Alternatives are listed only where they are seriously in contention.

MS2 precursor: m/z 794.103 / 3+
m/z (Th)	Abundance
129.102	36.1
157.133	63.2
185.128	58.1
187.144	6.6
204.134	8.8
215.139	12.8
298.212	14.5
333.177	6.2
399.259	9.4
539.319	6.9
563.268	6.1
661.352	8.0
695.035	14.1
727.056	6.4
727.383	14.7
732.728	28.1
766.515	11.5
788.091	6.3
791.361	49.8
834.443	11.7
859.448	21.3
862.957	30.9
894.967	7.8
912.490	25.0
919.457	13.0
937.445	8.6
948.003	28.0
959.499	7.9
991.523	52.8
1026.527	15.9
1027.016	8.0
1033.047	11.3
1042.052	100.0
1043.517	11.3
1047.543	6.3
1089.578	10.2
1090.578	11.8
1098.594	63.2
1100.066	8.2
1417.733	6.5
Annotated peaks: 204.134: y_2 +GK; 333.177: y_3 +E; 563.268: y_5 +TE; 791.361: y_7 +PM; 919.457: y_8 +K; 1047.543: y_9 +K; 1417.733: y_12 +LEQ; 834.443: y_14²⁺ +HL; 862.957: y_15²⁺ +G; 912.490: y_16²⁺ +V; 948.003: y_17²⁺ +A; 991.523: y_18²⁺ +S; 1042.052: y_19²⁺ +T; 695.035: y_19³⁺; 1098.594: y_20²⁺ +I; 732.728: y_20³⁺; 185.128: b_2 +AI; 298.212: b_3 +I; 399.259: b_4 +T; 129.102: y_1-H2O; 1033.047: y_19-H2O²⁺; 1089.578: y_20-H2O²⁺; 539.319: b_6-H2O; 157.133: a_2; 788.091: prec-H2O³⁺; 187.144: int(IT-CO); 215.139: int(IT)
Proposed peptide: AIITSAVGHLLEQKKPMTEEGK (almost certain, 99%)
PTMs: none
Matched intensity: 83%
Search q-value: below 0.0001
Source protein: DNA topoisomerase (Amuc_0898, B2UQJ6)
Species: Akkermansia muciniphila
Precursor neutral mass: 2379.287 Da

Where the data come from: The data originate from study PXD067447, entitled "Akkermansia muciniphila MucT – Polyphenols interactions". Taxonomy: Akkermansia muciniphila ATCC BAA-835. Sample conditions: strain: MucT (ATCC BAA-835); material: cells; medium: basal medium; treatment: vehicle control; time: 12 h. Digestion: trypsin. Fragmentation by HCD; spectra measured on Orbitrap Exploris 480.